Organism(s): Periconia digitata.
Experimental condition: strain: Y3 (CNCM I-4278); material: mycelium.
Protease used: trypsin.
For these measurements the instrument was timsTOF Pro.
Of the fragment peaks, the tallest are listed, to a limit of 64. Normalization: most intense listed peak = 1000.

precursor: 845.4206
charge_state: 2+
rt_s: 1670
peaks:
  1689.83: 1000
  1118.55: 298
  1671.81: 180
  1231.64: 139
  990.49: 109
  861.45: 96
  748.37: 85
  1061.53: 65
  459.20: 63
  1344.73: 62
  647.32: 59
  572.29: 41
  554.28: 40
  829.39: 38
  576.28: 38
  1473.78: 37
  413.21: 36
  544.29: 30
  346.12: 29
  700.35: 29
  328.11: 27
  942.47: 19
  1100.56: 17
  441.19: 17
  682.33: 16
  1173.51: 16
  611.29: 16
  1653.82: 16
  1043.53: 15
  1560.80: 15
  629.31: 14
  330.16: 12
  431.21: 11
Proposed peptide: ESELLGAELTAYHTR
Assignment confidence: 0.99
PTMs: none | Elemental formula: C73H116N20O26 | Monoisotopic mass: 1688.8370 Da | Error: -6.1 ppm | Matched intensity: 89% | Backbone bonds with an ion: 10 of 14 | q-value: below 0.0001 | From protein: Cytochrome b-c1 complex subunit 2, mitochondrial (PDIGIT_LOCUS4020, A0A9W4U9T1) | Taxon: Periconia digitata | Precursor neutral mass: 1688.827 Da | Order taken from the database: S2-E3, Y12-R15
Annotation:
b3-H2O+	328.11
internal SEL	330.16
b3+	346.12
a4+	431.21
b4-H2O+	441.19
b4+	459.20
a5+	544.29
b5-H2O+	554.28
b5+	572.29
y4+	576.28
b6-H2O+	611.29
b6+	629.31
y5+	647.32
b7-H2O+	682.33
b7+	700.35
y6+	748.37
b8+	829.39
y7+	861.45
b9+	942.47
y8+	990.49
b10+	1043.53
y9+	1061.53
y10+	1118.55
y11+	1231.64
y12+	1344.73
y14+	1560.80
precursor+	1689.83